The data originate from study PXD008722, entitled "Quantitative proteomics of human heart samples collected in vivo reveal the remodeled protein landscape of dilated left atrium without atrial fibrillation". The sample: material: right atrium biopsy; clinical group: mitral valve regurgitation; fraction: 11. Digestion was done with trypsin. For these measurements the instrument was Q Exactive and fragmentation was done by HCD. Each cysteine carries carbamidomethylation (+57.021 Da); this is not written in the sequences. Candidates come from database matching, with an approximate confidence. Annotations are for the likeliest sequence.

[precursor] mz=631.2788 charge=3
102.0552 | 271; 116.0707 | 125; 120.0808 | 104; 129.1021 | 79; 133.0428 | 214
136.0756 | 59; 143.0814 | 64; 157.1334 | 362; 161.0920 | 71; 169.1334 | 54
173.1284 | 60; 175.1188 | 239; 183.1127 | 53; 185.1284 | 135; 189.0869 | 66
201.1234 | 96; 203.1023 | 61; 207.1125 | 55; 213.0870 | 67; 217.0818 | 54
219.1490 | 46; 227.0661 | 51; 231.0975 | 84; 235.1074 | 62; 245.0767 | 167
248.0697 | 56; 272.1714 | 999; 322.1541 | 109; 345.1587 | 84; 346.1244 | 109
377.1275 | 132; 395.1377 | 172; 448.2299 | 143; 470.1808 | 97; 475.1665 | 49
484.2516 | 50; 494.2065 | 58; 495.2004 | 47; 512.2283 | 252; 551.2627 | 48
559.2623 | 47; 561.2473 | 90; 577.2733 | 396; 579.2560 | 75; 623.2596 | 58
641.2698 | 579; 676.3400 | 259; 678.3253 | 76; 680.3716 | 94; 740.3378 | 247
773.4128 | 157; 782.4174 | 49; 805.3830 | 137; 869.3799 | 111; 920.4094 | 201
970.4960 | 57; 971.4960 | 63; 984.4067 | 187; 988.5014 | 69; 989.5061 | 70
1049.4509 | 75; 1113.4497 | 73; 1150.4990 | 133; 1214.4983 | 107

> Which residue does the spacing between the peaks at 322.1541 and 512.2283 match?
The spacing comes out at 190.0742. That corresponds to tryptophan (W) with oxidation to kynurenine, residue mass 190.0742.

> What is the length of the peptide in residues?
The peptide has 15 residues.

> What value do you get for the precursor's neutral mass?
First m/z − 1.00728, then × 3: 1890.815 Da.

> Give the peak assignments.
y1 +R = 175.1188, y2 +M[Oxidation] = 322.1541, y3 +W[Trp->Kynurenin] = 512.2283, y4 +E = 641.2698, y5 +V = 740.3378, y6 +E = 869.3799, y7 +D = 984.4067, y8 +E = 1113.4497, y9 +T = 1214.4983, b2 +AL = 185.1284, b3 +C = 345.1587, b5 +SF = 579.2560, b6 +V = 678.3253, y3-64 = 448.2299, y3-17 = 495.2004, y4-64 = 577.2733, y4-18 = 623.2596, y5-64 = 676.3400, y6-64 = 805.3830, y7-64 = 920.4094, y8-64 = 1049.4509, y9-64 = 1150.4990, b5-18 = 561.2473, a2 = 157.1334, a5 = 551.2627, int TED = 346.1244, int CSF-18 = 377.1275, int CSF = 395.1377, int TEDE = 475.1665, int CSFV = 494.2065, Imm-E = 102.0552, Imm-F = 120.0808, Imm-C(cam) = 133.0428

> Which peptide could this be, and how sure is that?
1) ALCSFVTEDEVEW[Trp->Kynurenin]M[Oxidation]R [very likely]

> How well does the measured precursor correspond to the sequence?
By calculation the m/z is 631.2782, which means an error of +0.9 ppm.

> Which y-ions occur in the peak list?
y1, y2, y3, y4, y5, y6, y7, y8 and y9.

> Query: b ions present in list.
b2, b3, b5 and b6.